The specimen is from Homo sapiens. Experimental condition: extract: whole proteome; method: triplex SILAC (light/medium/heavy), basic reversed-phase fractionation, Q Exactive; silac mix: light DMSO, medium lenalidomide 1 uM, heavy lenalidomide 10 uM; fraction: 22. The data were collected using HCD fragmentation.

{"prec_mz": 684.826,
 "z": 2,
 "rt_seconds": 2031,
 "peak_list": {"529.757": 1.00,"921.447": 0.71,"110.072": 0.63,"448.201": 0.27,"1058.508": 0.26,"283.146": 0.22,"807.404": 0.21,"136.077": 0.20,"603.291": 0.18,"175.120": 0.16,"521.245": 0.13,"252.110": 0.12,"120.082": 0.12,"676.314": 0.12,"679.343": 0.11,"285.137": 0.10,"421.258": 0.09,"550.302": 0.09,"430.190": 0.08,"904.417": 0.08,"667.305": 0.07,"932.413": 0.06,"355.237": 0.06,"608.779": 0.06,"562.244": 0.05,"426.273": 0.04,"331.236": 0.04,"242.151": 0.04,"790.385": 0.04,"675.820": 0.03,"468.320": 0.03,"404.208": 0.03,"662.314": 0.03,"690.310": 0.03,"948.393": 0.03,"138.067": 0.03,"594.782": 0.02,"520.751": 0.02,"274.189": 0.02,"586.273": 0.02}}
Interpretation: YFHNQEEFVR
Posterior probability: 99%
Calculated mass: 1367.6258 Da; Bonds covered: 9 of 9
Matched peaks: 110.072 imm H, 120.082 imm F, 136.077 imm Y, 175.120 y1, 252.110 internal-HN, 274.189 y2, 283.146 a2, 285.137 internal-FH, 404.208 y6^2+, 421.258 y3, 430.190 b3-H2O, 448.201 b3, 520.751 y8-H2O^2+, 521.245 y8-NH3^2+, 529.757 y8^2+, 550.302 y4, 562.244 b4, 594.782 y9-NH3^2+, 603.291 y9^2+, 662.314 y5-NH3, 675.820 precursor-H2O^2+, 676.314 precursor-NH3^2+, 679.343 y5, 690.310 b5, 790.385 y6-NH3, 807.404 y6, 904.417 y7-NH3, 921.447 y7, 948.393 b7, 1058.508 y8